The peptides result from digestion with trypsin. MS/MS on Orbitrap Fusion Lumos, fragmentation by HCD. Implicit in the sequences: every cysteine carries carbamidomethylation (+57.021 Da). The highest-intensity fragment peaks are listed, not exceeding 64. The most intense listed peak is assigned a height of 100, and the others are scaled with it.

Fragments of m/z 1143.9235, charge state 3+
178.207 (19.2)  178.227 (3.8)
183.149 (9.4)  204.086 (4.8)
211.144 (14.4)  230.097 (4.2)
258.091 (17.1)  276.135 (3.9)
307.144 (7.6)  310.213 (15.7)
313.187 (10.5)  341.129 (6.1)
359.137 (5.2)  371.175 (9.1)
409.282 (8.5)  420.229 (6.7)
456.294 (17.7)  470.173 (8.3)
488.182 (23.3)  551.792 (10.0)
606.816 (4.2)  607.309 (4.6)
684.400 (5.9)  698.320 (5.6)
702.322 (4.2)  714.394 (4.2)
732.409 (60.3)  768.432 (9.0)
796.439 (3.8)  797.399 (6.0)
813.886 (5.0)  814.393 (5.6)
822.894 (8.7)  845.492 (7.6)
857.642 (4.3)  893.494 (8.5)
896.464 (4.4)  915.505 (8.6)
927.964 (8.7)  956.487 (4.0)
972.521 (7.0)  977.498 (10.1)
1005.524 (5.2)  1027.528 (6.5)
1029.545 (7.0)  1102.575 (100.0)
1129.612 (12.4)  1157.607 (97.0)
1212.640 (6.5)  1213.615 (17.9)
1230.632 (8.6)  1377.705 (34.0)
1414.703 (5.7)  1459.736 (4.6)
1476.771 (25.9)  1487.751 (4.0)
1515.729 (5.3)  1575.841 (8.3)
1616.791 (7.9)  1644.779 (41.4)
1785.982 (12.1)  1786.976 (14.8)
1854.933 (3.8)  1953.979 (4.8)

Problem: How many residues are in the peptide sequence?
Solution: It contains 30 residues.

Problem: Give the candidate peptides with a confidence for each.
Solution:
#1 SVLRPSQFGGQPCTEPLVVFQPCIPSKLCK (prob. 99%)

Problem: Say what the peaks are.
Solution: 183.149 = PL-CO internal, 211.144 = PL internal, 230.097 = PC-CO internal, 258.091 = PC internal, 276.135 = QF internal, 307.144 = y2, 310.213 = PLV internal, 313.187 = PSK internal, 341.129 = PCT-H2O internal, 359.137 = PCT internal, 371.175 = PCI internal, 409.282 = PLVV internal, 420.229 = y3, 456.294 = b4, 488.182 = PCTE internal, 551.792 = y9^2+, 606.816 = y10-H2O^2+, 607.309 = y10-NH3^2+, 698.320 = PCTEPL internal, 714.394 = y6-H2O, 732.409 = y6, 768.432 = b7, 813.886 = b15-H2O^2+, 814.393 = b15-H2O^2+ isotope, 822.894 = b15^2+, 845.492 = y7, 893.494 = y15^2+, 915.505 = b8, 927.964 = b17^2+, 972.521 = b9, 977.498 = b18^2+, 1005.524 = y8, 1029.545 = b10, 1102.575 = y9, 1129.612 = a11, 1157.607 = b11, 1213.615 = y10-NH3, 1230.632 = y10, 1377.705 = y11, 1414.703 = b13, 1459.736 = y12-NH3, 1476.771 = y12, 1487.751 = a14, 1515.729 = b14, 1575.841 = y13, 1616.791 = a15, 1644.779 = b15, 1785.982 = y15, 1786.976 = y15 isotope, 1854.933 = b17, 1953.979 = b18

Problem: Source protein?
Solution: Complement component C6 (C6, F7HG52), residues 133 to 162 (other genes whose proteins hold it: 1).

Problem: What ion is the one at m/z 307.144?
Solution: The peak at m/z 307.144 is y2: the last 2 residues (CK), charge 1+.

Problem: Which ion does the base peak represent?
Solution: m/z 1102.575 corresponds to y9, i.e. the last 9 residues (PCIPSKLCK), charge 1+.

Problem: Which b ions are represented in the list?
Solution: b4, b7, b8, b9, b10, b11, b13, b14, b15, b17 and b18.